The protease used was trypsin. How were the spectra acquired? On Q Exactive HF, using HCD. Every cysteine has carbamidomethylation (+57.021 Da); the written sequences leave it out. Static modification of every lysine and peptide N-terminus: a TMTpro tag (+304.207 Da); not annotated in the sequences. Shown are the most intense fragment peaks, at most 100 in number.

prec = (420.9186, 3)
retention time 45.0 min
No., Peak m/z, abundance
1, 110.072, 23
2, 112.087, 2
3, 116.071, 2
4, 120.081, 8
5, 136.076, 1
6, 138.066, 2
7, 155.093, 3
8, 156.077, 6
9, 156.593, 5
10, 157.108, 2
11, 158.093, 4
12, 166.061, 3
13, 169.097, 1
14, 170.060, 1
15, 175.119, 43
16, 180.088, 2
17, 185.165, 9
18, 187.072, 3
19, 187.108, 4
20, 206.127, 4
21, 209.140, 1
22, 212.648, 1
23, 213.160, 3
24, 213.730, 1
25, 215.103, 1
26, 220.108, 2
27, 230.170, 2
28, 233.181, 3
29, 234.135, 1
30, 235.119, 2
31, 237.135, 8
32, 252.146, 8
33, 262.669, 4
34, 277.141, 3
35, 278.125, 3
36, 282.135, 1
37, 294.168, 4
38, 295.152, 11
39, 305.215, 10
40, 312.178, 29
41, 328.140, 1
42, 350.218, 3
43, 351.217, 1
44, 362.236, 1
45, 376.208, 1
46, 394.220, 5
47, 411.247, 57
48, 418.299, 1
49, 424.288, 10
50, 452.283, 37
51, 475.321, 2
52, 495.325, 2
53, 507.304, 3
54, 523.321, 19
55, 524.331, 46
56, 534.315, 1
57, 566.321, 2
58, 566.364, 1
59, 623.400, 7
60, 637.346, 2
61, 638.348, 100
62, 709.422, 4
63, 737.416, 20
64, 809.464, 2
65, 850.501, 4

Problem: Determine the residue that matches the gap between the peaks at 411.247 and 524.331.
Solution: A difference of 113.084 is observed; it matches leucine or isoleucine (L/I), residue mass 113.084.

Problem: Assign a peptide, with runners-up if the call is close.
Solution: FADVLVHR
How sure: near certain

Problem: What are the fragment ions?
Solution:
m/z 638.348: b(3)
m/z 411.247: y(3)
m/z 524.331: y(4)
m/z 175.119: y(1)
m/z 452.283: b(1)
m/z 312.178: y(2)
m/z 110.072: imm(H)
m/z 737.416: b(4)
m/z 523.321: b(2)
m/z 295.152: y(2)-NH3
m/z 305.215: whole tag
m/z 424.288: a(1)
m/z 185.165: internal-VL-CO
m/z 237.135: internal-VH
m/z 120.081: imm(F)
m/z 623.400: y(5)
m/z 394.220: y(3)-NH3
m/z 156.593: y(2)++
m/z 709.422: a(4)
m/z 187.108: internal-DV-CO
m/z 158.093: y(1)-NH3
m/z 206.127: y(3)++
m/z 294.168: y(2)-H2O
m/z 262.669: y(4)++
m/z 850.501: b(5)
m/z 507.304: y(4)-NH3
m/z 187.072: internal-AD
m/z 350.218: internal-LVH
m/z 213.160: internal-VL
m/z 112.087: imm(R-NH3)
m/z 495.325: a(2)
m/z 809.464: y(7)
m/z 157.108: y(1)-H2O
m/z 209.140: internal-VH-CO
m/z 215.103: internal-DV

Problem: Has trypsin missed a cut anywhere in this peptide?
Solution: None.

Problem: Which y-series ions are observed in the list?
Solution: y1, y2, y3, y4, y5 and y7.

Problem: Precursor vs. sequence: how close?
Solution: The calculated m/z comes out at 420.9176, for an error of +2.3 ppm.

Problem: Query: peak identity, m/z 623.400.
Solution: m/z 623.400 is assigned as y(5), that is, the last 5 residues (VLVHR), charge 1+.